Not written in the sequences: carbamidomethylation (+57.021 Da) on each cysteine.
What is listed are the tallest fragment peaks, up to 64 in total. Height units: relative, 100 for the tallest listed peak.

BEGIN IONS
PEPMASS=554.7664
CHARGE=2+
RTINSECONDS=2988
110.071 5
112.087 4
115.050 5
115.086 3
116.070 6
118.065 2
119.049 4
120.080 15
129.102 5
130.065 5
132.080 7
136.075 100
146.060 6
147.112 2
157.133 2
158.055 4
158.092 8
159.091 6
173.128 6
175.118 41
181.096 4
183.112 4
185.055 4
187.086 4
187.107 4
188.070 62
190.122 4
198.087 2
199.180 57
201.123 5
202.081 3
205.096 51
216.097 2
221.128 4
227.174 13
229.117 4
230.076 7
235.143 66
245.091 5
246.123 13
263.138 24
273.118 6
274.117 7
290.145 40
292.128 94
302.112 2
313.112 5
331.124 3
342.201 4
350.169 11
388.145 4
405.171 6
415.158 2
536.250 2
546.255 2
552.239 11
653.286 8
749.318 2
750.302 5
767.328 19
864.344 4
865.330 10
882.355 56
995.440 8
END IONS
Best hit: LLDNTFDDR (0.99)
Error: -1.3 ppm | Share of listed intensity explained: 37% | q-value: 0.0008 | Measured neutral mass: 1107.518 Da | Peptide ends: one end was not made by the enzyme | Residues whose order the peaks leave open: none
Labelled peaks: imm(R-NH3) at 112.087; imm(F) at 120.080; y(1)-NH3 at 158.092; y(1) at 175.118; a(2) at 199.180; b(2) at 227.174; y(2)-NH3 at 273.118; y(2) at 290.145; internal DNT-H2O at 313.112; internal DNT at 331.124; b(3) at 342.201; y(3)-NH3 at 388.145; y(3) at 405.171; parent-NH3 2+ at 546.255; y(4) at 552.239; y(5) at 653.286; y(6)-H2O at 749.318; y(6)-NH3 at 750.302; y(6) at 767.328; y(7)-H2O at 864.344; y(7)-NH3 at 865.330; y(7) at 882.355; y(8) at 995.440

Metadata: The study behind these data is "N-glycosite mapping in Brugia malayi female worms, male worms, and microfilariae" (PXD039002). This sample is of Brugia malayi origin. Peptides were generated by digestion with trypsin. Measured on Q Exactive (HCD).